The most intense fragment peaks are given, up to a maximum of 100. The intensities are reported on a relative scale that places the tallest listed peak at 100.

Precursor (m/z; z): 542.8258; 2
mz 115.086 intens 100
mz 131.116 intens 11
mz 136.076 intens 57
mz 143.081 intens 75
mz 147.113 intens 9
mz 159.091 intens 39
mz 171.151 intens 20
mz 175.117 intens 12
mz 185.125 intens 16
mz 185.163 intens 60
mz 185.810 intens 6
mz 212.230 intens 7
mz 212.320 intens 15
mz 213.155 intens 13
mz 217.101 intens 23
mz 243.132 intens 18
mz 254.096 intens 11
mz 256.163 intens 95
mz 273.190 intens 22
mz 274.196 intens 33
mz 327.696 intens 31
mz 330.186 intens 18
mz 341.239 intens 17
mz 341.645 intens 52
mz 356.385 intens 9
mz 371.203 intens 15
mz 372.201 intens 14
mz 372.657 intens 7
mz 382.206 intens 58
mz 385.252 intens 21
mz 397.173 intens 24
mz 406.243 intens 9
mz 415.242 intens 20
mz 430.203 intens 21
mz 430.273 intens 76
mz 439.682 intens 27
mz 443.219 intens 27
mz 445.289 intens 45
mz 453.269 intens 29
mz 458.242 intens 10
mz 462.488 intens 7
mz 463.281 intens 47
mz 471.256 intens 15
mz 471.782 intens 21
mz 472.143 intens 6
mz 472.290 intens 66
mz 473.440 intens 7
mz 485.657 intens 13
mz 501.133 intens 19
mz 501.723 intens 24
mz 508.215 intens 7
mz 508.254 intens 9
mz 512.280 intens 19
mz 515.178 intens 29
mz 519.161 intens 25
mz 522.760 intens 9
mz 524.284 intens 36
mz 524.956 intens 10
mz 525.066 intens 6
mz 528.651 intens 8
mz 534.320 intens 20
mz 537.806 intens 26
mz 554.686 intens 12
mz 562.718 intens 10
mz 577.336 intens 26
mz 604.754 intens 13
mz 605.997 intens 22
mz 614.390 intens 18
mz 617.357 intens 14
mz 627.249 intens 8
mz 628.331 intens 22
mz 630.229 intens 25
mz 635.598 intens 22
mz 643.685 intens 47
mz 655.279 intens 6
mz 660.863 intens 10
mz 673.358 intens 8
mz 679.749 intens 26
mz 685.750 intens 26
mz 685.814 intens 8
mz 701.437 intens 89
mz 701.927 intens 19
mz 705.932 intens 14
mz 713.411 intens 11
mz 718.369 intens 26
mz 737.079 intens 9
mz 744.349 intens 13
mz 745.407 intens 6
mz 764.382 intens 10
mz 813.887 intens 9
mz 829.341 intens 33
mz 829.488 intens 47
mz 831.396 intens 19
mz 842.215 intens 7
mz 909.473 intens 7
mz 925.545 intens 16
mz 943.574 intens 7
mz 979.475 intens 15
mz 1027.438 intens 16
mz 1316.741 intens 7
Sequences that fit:
#1 [+43.0058]-VLQSALAAIR 90%
Modified residues: carbamylation on the N-terminus; Theoretical neutral mass: 1083.6400 Da; Mass error: -2.8 ppm; Intensity explained: 30%; Bonds covered: 6 of 9; Order not fixed by the main ion series: A5-L6, A7-I9
Fragment assignments:
- 115.09: a(1)
- 256.16: b(2)
- 701.44: y(7)
- 430.27: y(4)
- 143.08: b(1)
- 829.49: y(8)
- 463.28: y(9)-NH3(2+)
- 524.28: b(5)-H2O
- 471.78: y(9)(2+)
- 415.24: y(8)(2+)
- 534.32: precursor-NH3(2+)
- 614.39: y(6)
- 925.55: y(9)-NH3
- 471.26: b(4)
- 175.12: y(1)
- 406.24: y(8)-H2O(2+)

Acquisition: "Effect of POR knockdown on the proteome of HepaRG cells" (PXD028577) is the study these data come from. Derived from Homo sapiens. Experimental condition: strain: HepaRG; material: differentiated HepaRG cells; genotype: vector control. Proteins were digested with trypsin. Spectrometer: 6550 iFunnel Q-TOF LC/MS.